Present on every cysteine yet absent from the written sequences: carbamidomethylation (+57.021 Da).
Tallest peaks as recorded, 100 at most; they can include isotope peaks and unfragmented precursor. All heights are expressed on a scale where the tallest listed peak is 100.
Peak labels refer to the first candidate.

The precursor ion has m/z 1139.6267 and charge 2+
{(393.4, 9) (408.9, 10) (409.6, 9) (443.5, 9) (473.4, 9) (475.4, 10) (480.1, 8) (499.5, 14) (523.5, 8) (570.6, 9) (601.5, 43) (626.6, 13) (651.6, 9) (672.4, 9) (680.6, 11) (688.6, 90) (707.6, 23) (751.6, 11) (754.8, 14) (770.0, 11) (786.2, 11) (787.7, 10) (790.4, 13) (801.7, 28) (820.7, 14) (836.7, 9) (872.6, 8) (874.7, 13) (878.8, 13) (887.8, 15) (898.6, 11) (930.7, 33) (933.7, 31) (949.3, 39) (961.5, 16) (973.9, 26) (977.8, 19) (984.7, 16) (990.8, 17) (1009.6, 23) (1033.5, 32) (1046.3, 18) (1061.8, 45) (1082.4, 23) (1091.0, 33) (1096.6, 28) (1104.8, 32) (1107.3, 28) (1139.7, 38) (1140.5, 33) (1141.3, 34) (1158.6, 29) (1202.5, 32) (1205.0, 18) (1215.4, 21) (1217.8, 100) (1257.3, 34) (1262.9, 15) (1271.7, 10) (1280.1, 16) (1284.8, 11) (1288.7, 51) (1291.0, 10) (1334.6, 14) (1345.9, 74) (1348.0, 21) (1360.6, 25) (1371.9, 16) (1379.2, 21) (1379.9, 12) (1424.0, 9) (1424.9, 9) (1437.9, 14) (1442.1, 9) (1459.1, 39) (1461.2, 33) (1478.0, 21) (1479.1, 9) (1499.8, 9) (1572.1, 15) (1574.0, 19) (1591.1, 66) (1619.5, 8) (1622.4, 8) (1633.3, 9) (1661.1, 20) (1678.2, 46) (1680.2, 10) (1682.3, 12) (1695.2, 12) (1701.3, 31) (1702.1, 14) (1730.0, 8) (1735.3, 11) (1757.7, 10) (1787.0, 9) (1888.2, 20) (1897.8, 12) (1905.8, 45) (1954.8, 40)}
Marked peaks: 1217.8 b12, 688.6 y6, 1345.9 y12, 1591.1 b15, 1288.7 y11, 1061.8 y9, 601.5 y5, 1459.1 y13, 949.3 y17²⁺, 930.7 y8, 1104.8 b11, 933.7 b9, 801.7 y7, 707.6 b7, 1478.0 b14, 1661.1 b16-NH3, 1888.2 b18-NH3, 1574.0 b15-NH3, 977.8 y18²⁺, 990.8 b10, 1572.1 y14, 820.7 b8, 1479.1 b14 M+1
Best candidate: [Delta:H(2)C(2)]-NLAGPVEIIGNIMEISNLLNK (confidence 0.85); or something else (confidence 0.15)
Monoisotopic mass: 2277.2403 Da
Species: Homo sapiens
Observed mass: 2277.239 Da
Stretches of unproven order: N1-A3, P5-E7, N17-K21

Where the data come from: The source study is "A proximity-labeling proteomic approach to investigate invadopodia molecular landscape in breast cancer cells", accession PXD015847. Species of origin: Homo sapiens. Sample conditions: strain: MDA-MB-231; material: cells; extract: avidin pulldown of biotinylated proteins. Digestion protease: trypsin. The experiment used LTQ Orbitrap Velos as its mass spectrometer. Fragment masses are of low resolution, good to about 0.5 m/z.